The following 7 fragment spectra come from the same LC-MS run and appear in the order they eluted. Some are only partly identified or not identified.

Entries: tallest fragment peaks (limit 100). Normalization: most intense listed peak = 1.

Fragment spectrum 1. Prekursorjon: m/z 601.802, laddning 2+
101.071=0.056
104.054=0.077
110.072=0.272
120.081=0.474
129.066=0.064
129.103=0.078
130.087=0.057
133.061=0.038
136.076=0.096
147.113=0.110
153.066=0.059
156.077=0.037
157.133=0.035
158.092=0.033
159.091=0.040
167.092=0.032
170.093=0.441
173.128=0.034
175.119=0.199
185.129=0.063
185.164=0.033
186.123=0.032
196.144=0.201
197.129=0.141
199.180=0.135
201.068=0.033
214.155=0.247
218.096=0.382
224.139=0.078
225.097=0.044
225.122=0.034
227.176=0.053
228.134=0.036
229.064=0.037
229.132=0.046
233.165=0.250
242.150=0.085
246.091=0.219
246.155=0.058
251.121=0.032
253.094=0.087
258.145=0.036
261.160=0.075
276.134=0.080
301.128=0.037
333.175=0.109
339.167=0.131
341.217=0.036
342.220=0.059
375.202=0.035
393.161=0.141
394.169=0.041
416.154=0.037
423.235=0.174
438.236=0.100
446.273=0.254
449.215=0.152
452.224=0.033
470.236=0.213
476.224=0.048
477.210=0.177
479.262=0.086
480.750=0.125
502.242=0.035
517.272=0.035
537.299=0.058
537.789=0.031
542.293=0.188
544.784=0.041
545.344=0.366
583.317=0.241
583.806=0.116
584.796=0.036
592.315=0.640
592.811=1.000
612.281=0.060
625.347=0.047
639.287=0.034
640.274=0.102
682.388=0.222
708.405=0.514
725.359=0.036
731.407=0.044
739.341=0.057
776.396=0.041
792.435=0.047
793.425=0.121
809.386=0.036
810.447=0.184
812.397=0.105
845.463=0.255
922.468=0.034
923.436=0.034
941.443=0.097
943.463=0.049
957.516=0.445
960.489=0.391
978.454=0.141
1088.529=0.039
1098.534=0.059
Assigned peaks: 147.113 is y1; 333.175 is y3; 470.236 is y4; 583.317 is y5; 682.388 is y6; 810.447 is y7; 957.516 is y8; 479.262 is y8^2; 544.784 is y9^2; 246.091 is b2; 393.161 is b3; 129.103 is y1-H2O; 130.087 is y1-NH3; 258.145 is y2-H2O; 452.224 is y4-H2O; 792.435 is y7-H2O; 793.425 is y7-NH3; 229.064 is b2-NH3; 218.096 is a2; 341.217 is internal-QVL; 375.202 is internal-FQV; 101.071 is imm Q; 104.054 is imm M; 110.072 is imm H; 120.081 is imm F
First choice: NMFQVLHGEK
Match confidence: 0.90
Runners-up: -

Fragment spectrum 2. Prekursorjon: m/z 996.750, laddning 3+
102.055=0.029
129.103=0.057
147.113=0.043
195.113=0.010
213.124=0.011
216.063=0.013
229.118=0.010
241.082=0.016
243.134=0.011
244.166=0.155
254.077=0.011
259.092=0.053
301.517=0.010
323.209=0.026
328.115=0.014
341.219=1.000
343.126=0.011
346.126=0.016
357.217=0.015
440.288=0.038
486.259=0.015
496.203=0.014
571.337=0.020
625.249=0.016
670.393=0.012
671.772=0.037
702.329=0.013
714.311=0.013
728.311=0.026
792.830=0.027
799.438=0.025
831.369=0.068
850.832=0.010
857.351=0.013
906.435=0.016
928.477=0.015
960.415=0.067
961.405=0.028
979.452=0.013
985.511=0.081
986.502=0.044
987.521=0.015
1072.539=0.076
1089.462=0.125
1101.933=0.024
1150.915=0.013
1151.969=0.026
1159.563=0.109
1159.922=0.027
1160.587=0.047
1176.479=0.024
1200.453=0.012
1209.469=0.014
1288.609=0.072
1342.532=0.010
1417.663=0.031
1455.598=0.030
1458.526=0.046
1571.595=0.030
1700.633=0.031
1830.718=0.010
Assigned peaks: 147.113 is y1; 244.166 is y2; 341.219 is y3; 440.288 is y4; 571.337 is y5; 670.393 is y6; 799.438 is y7; 928.477 is y8; 985.511 is y9; 1072.539 is y10; 1159.563 is y11; 1288.609 is y12; 1417.663 is y13; 357.217 is b3; 486.259 is b4; 702.329 is b6; 831.369 is b7; 960.415 is b8; 1089.462 is b9; 1176.479 is b10; 1458.526 is b12; 1571.595 is b13; 1700.633 is b14; 850.832 is b14^2; 1159.922 is b20^2; 1209.469 is b21^2; 129.103 is y1-H2O; 323.209 is y3-H2O; 1150.915 is b20-H2O^2; 1200.453 is b21-H2O^2; 195.113 is internal-PP; 229.118 is internal-VE; 241.082 is internal-EE-H2O; 243.134 is internal-LE; 259.092 is internal-EE; 328.115 is internal-EES-H2O; 346.126 is internal-EES; 102.055 is imm E
First choice: KVEESEEEESS[Phospho]DLEESSGEEVMVPPK
Match confidence: 0.75
Runners-up: KVEESEEEES[Phospho]SDLEESSGEEVMVPPK, probability 0.25
The fragments leave the site open.
Species: Gallus gallus

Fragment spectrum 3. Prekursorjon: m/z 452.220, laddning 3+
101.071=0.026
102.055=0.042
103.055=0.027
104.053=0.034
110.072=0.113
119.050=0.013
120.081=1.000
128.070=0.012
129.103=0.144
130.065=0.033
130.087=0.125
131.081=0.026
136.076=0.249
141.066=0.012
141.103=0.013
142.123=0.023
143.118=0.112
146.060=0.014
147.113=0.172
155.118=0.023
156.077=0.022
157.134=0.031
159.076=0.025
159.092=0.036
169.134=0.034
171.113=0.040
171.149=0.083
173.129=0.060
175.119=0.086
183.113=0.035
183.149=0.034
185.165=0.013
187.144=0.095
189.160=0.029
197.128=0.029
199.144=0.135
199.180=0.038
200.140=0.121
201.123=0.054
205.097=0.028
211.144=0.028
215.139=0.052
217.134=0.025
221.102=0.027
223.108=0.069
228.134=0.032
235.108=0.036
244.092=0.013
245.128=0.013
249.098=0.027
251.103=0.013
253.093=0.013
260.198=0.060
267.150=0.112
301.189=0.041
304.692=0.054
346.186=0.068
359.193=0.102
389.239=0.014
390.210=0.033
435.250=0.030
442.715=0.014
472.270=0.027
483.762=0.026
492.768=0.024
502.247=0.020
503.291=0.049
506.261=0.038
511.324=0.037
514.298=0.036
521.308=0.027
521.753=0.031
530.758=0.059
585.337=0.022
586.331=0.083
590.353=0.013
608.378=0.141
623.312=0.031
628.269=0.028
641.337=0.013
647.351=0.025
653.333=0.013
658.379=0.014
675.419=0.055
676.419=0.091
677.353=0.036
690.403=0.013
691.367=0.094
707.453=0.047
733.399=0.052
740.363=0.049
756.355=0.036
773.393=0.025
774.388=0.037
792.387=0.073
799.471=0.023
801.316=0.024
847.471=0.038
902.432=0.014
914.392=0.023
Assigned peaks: 147.113 is y1; 260.198 is y2; 521.308 is y4; 773.393 is y6; 902.432 is y7; 502.247 is y8^2; 530.758 is y9^2; 129.103 is y1-H2O; 130.087 is y1-NH3; 641.337 is y5-NH3; 442.715 is y7-H2O^2; 521.753 is y9-H2O^2; 267.150 is a2; 102.055 is imm E; 110.072 is imm H; 120.081 is imm F; 159.092 is imm W
First choice: FFGTEDHAW[Trp->Kynurenin]IK
Match confidence: 0.75
Runners-up: -

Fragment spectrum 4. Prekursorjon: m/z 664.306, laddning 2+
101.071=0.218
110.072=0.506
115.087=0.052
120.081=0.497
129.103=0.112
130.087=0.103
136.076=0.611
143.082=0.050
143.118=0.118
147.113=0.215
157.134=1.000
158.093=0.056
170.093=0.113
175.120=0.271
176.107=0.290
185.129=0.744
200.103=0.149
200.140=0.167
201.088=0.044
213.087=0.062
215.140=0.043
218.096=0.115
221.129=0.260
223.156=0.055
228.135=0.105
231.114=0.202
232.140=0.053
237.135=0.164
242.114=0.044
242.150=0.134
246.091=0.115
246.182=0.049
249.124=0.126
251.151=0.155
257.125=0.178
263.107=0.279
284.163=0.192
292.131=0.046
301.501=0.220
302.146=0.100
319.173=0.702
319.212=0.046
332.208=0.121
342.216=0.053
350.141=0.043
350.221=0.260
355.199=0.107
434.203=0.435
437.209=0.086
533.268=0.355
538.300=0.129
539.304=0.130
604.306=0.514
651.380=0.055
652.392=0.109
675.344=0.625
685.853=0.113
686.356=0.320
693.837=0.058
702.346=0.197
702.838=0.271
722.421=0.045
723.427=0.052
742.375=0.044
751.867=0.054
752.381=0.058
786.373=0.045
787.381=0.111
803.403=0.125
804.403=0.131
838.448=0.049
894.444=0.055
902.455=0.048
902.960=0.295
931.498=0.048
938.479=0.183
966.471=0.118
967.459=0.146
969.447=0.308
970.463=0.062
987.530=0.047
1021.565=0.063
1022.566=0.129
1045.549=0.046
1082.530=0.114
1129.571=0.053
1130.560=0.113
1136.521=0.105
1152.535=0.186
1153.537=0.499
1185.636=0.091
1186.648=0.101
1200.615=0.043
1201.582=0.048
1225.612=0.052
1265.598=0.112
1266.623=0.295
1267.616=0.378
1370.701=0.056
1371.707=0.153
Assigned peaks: none
First choice: no confident match

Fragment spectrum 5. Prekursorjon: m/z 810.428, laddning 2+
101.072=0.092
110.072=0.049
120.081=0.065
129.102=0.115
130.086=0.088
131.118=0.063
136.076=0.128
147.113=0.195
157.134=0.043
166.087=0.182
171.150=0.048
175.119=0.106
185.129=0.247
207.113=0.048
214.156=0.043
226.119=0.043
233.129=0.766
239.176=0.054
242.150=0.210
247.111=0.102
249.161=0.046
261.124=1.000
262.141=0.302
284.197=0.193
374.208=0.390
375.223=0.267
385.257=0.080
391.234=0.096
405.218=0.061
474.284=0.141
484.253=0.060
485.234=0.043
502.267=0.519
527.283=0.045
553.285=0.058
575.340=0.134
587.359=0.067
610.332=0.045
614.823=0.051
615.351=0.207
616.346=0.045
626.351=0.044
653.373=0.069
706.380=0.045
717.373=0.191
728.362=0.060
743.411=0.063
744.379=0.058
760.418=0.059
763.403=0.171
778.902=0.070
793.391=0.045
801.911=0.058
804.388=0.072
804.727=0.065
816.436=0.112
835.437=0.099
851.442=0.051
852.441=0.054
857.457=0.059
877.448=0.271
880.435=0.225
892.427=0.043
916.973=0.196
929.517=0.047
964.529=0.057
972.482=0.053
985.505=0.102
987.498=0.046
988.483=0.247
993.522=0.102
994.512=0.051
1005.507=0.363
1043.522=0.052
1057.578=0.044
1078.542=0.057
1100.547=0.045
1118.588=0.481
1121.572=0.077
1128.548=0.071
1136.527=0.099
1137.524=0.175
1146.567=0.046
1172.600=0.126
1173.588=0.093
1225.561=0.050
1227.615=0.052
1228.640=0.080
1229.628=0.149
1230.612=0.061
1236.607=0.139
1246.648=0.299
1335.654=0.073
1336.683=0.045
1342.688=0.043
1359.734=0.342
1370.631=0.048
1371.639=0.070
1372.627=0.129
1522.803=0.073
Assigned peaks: 147.113 is y1; 262.141 is y2; 375.223 is y3; 575.340 is y5; 706.380 is y6; 763.403 is y7; 877.448 is y8; 1005.507 is y9; 1118.588 is y10; 1246.648 is y11; 1359.734 is y12; 1522.803 is y13; 261.124 is b2; 374.208 is b3; 502.267 is b4; 615.351 is b5; 743.411 is b6; 857.457 is b7; 1146.567 is b10; 129.102 is y1-H2O; 130.086 is y1-NH3; 987.498 is y9-H2O; 988.483 is y9-NH3; 1228.640 is y11-H2O; 1229.628 is y11-NH3; 614.823 is y11-H2O^2; 484.253 is b4-H2O; 1128.548 is b10-H2O; 1227.615 is b11-H2O; 233.129 is a2; 587.359 is a5; 801.911 is precursor-NH3^2; 214.156 is internal-LQ-CO; 242.150 is internal-LQ; 101.072 is imm Q; 136.076 is imm Y
First choice: PYLQIQNGMTVIDK
Match confidence: 0.99
Runners-up: -
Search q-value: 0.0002

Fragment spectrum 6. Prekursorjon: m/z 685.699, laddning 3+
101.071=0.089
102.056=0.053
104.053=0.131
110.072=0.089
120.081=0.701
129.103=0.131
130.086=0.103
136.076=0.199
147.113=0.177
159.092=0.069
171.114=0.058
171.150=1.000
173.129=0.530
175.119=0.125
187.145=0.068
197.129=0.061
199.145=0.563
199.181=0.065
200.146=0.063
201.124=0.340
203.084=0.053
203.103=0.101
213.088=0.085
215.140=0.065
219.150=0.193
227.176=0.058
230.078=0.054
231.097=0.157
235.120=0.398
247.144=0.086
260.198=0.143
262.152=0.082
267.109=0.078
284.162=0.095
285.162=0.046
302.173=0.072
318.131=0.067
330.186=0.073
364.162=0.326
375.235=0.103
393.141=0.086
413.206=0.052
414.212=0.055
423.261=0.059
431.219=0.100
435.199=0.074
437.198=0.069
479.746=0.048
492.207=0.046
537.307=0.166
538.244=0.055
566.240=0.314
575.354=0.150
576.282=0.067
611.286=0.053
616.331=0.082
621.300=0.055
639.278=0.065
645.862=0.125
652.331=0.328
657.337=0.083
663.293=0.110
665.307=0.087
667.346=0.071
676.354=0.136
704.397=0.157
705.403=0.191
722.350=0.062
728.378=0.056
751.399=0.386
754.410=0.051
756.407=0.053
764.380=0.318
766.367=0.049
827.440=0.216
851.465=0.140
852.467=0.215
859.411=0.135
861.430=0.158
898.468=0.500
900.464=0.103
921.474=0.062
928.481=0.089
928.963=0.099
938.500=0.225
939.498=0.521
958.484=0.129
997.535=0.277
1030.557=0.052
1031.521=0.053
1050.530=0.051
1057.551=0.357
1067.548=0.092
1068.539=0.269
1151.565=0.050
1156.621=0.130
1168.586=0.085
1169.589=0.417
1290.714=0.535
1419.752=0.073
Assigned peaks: 147.113 is y1; 260.198 is y2; 423.261 is y3; 537.307 is y4; 652.331 is y5; 751.399 is y6; 898.468 is y7; 997.535 is y8; 1290.714 is y11; 645.862 is y11^2; 1419.752 is y12; 827.440 is y14^2; 928.481 is y16^2; 199.145 is b2; 330.186 is b3; 764.380 is b7; 861.430 is b8; 431.219 is b8^2; 958.484 is b9; 479.746 is b9^2; 1057.551 is b10; 1156.621 is b11; 129.103 is y1-H2O; 130.086 is y1-NH3; 171.150 is a2; 197.129 is internal-PV; 203.084 is internal-MA; 219.150 is internal-VF-CO; 230.078 is internal-DN; 235.120 is internal-PH; 247.144 is internal-VF; 267.109 is internal-HE; 364.162 is internal-PHE; 393.141 is internal-DNY; 435.199 is internal-APHE; 437.198 is internal-MAPH; 492.207 is internal-VDNY; 657.337 is internal-PHEPPV; 102.056 is imm E; 104.053 is imm M; 110.072 is imm H; 120.081 is imm F; 136.076 is imm Y; 200.146 is b2 isotope
First choice: VVMAPHEPPVVFVDNYIK isolated at M+1
Match confidence: 0.99
Runners-up: -
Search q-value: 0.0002
Species: Gallus gallus

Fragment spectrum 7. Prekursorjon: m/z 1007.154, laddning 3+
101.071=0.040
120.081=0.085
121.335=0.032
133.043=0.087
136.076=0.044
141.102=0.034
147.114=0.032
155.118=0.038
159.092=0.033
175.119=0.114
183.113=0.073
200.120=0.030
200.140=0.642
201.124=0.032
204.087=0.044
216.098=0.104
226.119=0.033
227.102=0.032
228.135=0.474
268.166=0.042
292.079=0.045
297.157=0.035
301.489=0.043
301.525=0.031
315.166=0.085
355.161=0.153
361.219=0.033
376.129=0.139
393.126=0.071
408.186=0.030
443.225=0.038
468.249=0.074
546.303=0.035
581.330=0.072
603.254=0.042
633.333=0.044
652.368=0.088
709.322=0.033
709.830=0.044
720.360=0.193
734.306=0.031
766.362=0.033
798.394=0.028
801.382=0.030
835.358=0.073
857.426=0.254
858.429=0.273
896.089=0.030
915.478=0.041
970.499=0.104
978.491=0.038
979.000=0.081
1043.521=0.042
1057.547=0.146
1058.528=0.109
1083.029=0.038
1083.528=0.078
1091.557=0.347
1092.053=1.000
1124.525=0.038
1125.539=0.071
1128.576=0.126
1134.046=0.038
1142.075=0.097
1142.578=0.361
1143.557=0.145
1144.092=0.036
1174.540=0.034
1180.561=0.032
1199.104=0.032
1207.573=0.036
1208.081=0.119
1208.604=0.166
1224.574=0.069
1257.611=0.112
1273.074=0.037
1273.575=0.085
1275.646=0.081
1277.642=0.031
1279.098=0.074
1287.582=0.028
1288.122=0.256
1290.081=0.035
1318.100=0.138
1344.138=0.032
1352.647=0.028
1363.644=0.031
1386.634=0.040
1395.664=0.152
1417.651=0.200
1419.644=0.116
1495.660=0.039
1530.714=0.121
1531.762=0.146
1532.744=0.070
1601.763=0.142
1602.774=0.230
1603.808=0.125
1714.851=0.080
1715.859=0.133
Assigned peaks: 175.119 is y1; 361.219 is y3; 546.303 is y5; 633.333 is y6; 720.360 is y7; 857.426 is y8; 970.499 is y9; 1057.547 is y10; 1128.576 is y11; 1257.611 is y12; 1417.651 is y13; 709.322 is y13^2; 1530.714 is y14; 1601.763 is y15; 801.382 is y15^2; 1714.851 is y16; 979.000 is y18^2; 1043.521 is y19^2; 1092.053 is y20^2; 1142.578 is y21^2; 1208.081 is y22^2; 1288.122 is y23^2; 1395.664 is y25^2; 228.135 is b2; 315.166 is b3; 443.225 is b4; 603.254 is b5; 734.306 is b6; 835.358 is b7; 1083.029 is y20-H2O^2; 1083.528 is y20-NH3^2; 1134.046 is y21-NH3^2; 1199.104 is y22-H2O^2; 1279.098 is y23-H2O^2; 1386.634 is y25-H2O^2; 297.157 is b3-H2O; 200.140 is a2; 183.113 is internal-IS-H2O; 201.124 is internal-IS; 216.098 is internal-SQ; 227.102 is internal-PE; 292.079 is internal-C[Carbamidomethyl]M; 376.129 is internal-SQC[Carbamidomethyl]; 393.126 is internal-C[Carbamidomethyl]MT; 101.071 is imm Q; 133.043 is imm C(cam); 709.830 is y13^2 isotope; 858.429 is y8 isotope; 1602.774 is y15 isotope; 1715.859 is y16 isotope
First choice: NISQC[Carbamidomethyl]MTPEQ[Deamidated]LLALC[Carbamidomethyl]EASIHSSNASVR isolated at M+2
Match confidence: 0.75
Runners-up: NISQC[Carbamidomethyl]MTPEQLLALC[Carbamidomethyl]EASIHSSNASVR isolated at M+3, probability 0.15
Deamidation and a 13C precursor both add about 1 Da.

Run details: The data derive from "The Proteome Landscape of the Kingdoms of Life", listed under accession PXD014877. The sample: organism: Gallus gallus; fraction: high-pH fraction 7. Proteins were subjected to digestion with trypsin. Mass spectrometer: Q Exactive. Fragmentation method: HCD.